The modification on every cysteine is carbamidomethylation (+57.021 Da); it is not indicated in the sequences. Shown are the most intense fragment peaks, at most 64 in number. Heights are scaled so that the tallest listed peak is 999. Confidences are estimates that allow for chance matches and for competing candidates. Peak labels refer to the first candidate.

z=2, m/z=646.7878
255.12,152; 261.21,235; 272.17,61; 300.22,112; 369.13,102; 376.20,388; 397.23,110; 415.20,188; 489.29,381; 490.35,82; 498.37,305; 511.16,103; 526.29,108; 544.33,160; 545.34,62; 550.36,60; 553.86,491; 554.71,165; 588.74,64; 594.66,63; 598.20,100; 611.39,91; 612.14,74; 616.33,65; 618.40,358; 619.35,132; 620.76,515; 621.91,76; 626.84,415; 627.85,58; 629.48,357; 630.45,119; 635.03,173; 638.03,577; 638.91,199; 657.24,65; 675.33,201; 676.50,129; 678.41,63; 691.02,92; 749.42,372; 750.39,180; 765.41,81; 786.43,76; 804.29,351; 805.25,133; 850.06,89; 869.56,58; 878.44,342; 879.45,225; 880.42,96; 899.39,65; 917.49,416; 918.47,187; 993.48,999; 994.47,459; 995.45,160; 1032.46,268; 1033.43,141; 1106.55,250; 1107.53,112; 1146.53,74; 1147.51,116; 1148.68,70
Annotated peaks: 261.21 (y_2) | 376.20 (y_3) | 489.29 (y_4) | 618.40 (y_5) | 749.42 (y_6) | 878.44 (y_7) | 993.48 (y_8) | 1106.55 (y_9) | 553.86 (y_9^2) | 300.22 (b_3) | 415.20 (b_4) | 544.33 (b_5) | 675.33 (b_6) | 804.29 (b_7) | 917.49 (b_8) | 1032.46 (b_9) | 1146.53 (b_10) | 397.23 (b_4-H2O) | 526.29 (b_5-H2O) | 657.24 (b_6-H2O) | 786.43 (b_7-H2O) | 899.39 (b_8-H2O) | 272.17 (a_3) | 638.03 (precursor-H2O^2) | 490.35 (y_4 M+1) | 545.34 (b_5 M+1) | 619.35 (y_5 M+1) | 750.39 (y_6 M+1) | 805.25 (b_7 M+1) | 879.45 (y_7 M+1) | 918.47 (b_8 M+1) | 994.47 (y_8 M+1) | 1033.43 (b_9 M+1) | 1107.53 (y_9 M+1)
Assignment: N[+0.9840]AIDEMELDNK - 99%
Modified residues: deamidation on N1
Formula: C52H85N13O23S
Calculated mass: 1291.5602 Da
Error: +0.7 ppm
Backbone bonds with an ion: 9 of 10
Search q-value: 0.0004
Measured neutral mass: 1291.561 Da
Stretches of unproven order: N1-A2

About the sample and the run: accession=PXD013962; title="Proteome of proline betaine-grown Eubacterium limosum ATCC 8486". The sample derives from Eubacterium limosum. The sample: strain: ATCC 8486; material: cells; medium: defined medium with 50 mM proline betaine; treatment: growth substrate proline betaine. The peptides result from digestion with trypsin. Instrument for these spectra: Orbitrap Fusion. Fragment m/z values are accurate only to about 0.5.